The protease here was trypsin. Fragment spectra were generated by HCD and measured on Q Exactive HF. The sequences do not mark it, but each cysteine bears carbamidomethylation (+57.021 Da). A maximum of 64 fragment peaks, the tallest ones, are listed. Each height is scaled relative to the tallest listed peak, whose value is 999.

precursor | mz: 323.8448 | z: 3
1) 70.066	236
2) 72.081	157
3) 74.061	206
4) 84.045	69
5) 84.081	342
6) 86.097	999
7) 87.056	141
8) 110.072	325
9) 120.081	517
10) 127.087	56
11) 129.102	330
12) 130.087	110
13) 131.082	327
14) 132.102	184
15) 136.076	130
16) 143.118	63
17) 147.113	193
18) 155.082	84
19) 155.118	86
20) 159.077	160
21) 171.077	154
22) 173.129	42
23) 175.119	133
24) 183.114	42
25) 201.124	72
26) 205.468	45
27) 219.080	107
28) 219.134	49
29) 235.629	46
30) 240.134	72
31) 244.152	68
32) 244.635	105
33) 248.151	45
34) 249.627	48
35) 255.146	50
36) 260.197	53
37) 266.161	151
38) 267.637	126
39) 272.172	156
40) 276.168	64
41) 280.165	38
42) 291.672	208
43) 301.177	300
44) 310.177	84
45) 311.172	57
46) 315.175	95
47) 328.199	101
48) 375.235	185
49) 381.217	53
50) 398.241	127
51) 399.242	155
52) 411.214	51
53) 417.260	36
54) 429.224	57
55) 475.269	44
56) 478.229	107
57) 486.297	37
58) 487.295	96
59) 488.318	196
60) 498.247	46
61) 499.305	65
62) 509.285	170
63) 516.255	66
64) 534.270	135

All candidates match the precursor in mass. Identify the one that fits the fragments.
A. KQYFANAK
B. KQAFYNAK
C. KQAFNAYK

The answer is C. Totals of matched b and y ions: 2 for A, 4 for B and 6 for C.

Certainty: high
Matched peaks: y1 at 147.113, y1²⁺ at 74.061, y2 at 310.177, y3 at 381.217, b3 at 328.199, b4 at 475.269, y1-H2O at 129.102, y1-NH3 at 130.087, y4-NH3 at 478.229, b2-NH3 at 240.134, b2-H2O²⁺ at 120.081, b3-NH3 at 311.172, imm Q-NH3 at 84.045, imm K-NH3 at 84.081, imm N at 87.056, imm Y at 136.076